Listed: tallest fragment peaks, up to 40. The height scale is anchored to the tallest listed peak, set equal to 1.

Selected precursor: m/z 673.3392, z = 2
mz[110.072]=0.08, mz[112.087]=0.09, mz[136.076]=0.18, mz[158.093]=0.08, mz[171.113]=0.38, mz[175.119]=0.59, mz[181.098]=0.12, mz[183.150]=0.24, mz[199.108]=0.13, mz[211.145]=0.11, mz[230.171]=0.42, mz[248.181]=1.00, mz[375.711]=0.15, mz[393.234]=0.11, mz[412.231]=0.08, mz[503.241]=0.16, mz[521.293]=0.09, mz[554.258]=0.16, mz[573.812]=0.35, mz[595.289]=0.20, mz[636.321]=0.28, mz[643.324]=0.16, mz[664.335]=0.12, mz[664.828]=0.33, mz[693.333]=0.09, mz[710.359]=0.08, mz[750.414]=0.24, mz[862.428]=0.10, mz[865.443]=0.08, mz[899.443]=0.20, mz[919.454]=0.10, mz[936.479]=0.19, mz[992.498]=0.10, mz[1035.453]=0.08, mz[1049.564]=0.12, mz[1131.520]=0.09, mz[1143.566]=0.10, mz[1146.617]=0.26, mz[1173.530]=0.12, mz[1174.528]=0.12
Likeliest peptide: [TMT6plex]-YQN[Deamidated]RSYER - 0.98
Mods: a TMT 6/10/11-plex tag on the N-terminus and deamidation on N3; Calculated monoisotopic mass: 1344.6625 Da; Precursor error: +1.0 ppm; Taxon: Mus musculus; Neutral mass: 1344.664 Da; Order not fixed by the main ion series: S5-E7
Annotated peaks:
y1	175.12
tag ion	230.17
parent-NH3++	664.83
b3	636.32
immonium Y	136.08
y4	554.26
parent-H2O++	664.34
b1	393.23
b5-NH3	862.43
b2	521.29
y5-NH3	693.33
immonium R-NH3	112.09
y1-NH3	158.09
y5	710.36

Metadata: Species sampled: Mus musculus. The sample: strain: C57BL/6J; material: pancreatic islets.